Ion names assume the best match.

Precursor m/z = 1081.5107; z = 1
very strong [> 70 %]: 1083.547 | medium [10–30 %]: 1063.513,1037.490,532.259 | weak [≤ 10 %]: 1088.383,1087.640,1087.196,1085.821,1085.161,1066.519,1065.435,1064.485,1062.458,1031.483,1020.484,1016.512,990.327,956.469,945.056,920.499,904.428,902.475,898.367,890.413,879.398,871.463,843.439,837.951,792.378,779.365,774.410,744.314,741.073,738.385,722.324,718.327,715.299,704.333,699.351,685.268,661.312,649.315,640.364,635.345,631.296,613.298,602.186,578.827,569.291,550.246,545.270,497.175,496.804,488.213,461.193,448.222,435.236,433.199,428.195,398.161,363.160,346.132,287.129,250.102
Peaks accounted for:
y_3	433.199
y_4	532.259
y_5	661.312
y_7	879.398
b_5	550.246
b_6	649.315
b_6-H2O	631.296
parent-H2O	1063.513
parent-NH3	1064.485
Best hit: TTAFEVEER (confidence 0.99)
PTMs: none; Formula: C46H72N12O18; Calculated monoisotopic mass: 1080.5088 Da; Explained intensity: 18%; Cleavages seen: 4 of 8; Protein: Src kinase-associated phosphoprotein 1 (SKAP1, Q86WV1); Organism: Homo sapiens; Neutral mass: 1080.503 Da; Order taken from the database: A3-F4, E7-R9

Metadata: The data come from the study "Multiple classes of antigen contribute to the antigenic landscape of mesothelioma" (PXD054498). Sample organism: Homo sapiens. Recorded for this sample: material: pleural effusion cells; clinical group: epithelioid malignant pleural mesothelioma; extract: HLA class I peptides (W6/32 immunoprecipitation). The peptides were measured without protease digestion. The instrument used was Bruker Daltonics timsTOF series.